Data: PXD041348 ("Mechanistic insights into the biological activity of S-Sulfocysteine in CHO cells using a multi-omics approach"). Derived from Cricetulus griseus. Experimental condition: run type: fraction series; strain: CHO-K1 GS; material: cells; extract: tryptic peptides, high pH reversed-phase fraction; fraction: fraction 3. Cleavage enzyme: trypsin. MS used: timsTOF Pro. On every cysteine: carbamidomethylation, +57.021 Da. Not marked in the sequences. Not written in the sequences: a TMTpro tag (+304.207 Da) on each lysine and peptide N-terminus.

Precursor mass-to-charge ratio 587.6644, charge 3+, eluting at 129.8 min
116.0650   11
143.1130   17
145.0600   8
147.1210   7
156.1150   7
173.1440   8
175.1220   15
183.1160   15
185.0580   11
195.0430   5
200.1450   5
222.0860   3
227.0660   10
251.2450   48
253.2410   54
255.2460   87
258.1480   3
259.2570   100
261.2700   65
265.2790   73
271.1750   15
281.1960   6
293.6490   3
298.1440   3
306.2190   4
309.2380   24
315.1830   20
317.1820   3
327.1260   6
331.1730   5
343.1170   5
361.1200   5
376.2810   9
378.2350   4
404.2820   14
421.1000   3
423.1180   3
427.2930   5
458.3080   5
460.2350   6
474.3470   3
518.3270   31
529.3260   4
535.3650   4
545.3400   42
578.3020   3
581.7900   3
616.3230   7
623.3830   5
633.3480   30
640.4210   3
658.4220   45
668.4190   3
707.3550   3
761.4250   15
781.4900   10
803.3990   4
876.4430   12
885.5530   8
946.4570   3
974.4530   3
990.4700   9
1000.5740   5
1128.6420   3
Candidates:
* VNDQDNLISGILR | 99%
Formula: C69[13C]7H130N20[15N]2O25; Calculated monoisotopic mass: 1759.9753 Da; Error: -2.2 ppm; Intensity explained: 28%; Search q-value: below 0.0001; Protein: TBC1 domain family member 15 (Tbc1d15, A0A8C2MJC3); Protein's organism: Cricetulus griseus; Residues the ladder does not order: G10-L12
Assignments: {"y1": 175.1220, "y4": 458.3080, "y5": 545.3400, "y6": 658.4220, "y8": 885.5530, "y9": 1000.5740, "y10": 1128.6420, "b1": 404.2820, "b2": 518.3270, "b3": 633.3480, "b4": 761.4250, "b5": 876.4430, "b6": 990.4700, "y2-NH3": 271.1750, "y6-H2O": 640.4210, "b3-NH3": 616.3230, "a1": 376.2810}